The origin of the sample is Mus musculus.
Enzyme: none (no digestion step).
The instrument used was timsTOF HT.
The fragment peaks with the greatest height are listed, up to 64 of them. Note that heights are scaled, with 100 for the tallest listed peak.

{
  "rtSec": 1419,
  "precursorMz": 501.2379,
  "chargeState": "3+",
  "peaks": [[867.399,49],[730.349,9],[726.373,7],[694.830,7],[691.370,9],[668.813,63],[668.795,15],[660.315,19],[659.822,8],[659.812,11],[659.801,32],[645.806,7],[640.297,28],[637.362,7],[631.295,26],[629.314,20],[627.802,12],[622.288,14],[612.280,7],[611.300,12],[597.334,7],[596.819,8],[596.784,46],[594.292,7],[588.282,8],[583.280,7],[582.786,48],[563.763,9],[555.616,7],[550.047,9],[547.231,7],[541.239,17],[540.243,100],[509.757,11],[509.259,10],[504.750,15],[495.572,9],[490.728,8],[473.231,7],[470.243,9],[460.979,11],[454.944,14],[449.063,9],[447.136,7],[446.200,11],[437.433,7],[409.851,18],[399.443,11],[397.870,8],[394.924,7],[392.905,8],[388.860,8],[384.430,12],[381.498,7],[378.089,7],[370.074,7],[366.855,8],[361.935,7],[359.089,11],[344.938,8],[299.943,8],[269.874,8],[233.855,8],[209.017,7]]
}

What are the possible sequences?
DELSERHPDLSGF, 99%

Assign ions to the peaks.
629.314 → y11++
867.399 → b7
540.243 → b9++
596.784 → b10++
640.297 → b11++
668.813 → b12++
631.295 → b11-H2O++
659.801 → b12-H2O++

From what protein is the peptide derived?
Fibrinogen alpha chain (Fga, E9PV24), residues 455 to 467 (shared; other genes: 1).

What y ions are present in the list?
y11.

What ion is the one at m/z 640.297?
The identity of the m/z 640.297 peak is b11++: the first 11 residues (DELSERHPDLS), charge 2+.